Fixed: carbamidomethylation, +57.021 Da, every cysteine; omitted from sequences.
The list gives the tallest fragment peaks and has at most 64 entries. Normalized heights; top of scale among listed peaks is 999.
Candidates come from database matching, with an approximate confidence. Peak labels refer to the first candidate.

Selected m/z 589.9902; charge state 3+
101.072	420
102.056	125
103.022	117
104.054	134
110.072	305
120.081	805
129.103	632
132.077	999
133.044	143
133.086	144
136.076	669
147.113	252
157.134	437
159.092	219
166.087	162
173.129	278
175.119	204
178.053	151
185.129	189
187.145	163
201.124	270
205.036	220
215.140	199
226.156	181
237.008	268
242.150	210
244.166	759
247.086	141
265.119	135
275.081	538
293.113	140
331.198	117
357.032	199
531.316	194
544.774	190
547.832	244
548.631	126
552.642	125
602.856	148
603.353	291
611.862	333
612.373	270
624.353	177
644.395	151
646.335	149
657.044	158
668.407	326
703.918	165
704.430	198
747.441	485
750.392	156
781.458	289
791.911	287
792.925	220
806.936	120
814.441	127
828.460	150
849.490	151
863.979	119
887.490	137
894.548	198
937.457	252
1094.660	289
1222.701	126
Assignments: 147.113 y1; 244.166 y2; 331.198 y3; 531.316 y5; 644.395 y6; 781.458 y7; 894.548 y8; 1094.660 y10; 547.832 y10^2; 611.862 y11^2; 668.407 y12^2; 703.918 y13^2; 747.441 y14^2; 275.081 b2; 129.103 y1-H2O; 226.156 y2-H2O; 602.856 y11-H2O^2; 603.353 y11-NH3^2; 247.086 a2; 101.072 Q immonium; 110.072 H immonium; 133.044 C(cam) immonium
Possible sequences: {"NCSALQSLLHLLSSPK": 0.99}
Mods: only the fixed ones | Monoisotopic mass: 1766.9349 Da | Cleavages seen: 12 of 15 | Source protein: Importin subunit alpha-5 (KPNA1, P52294) | Residues: 336-351 | Organism: Homo sapiens | Precursor neutral mass: 1766.949 Da

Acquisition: Source organism: Homo sapiens. Sample conditions: strain: HUVEC; material: endothelial cell lysate immunoprecipitate; treatment: VEGF; time: 60 min; method: nanoLC-MS/MS Q Exactive, label-free DDA. For these spectra the fragmentation method was HCD.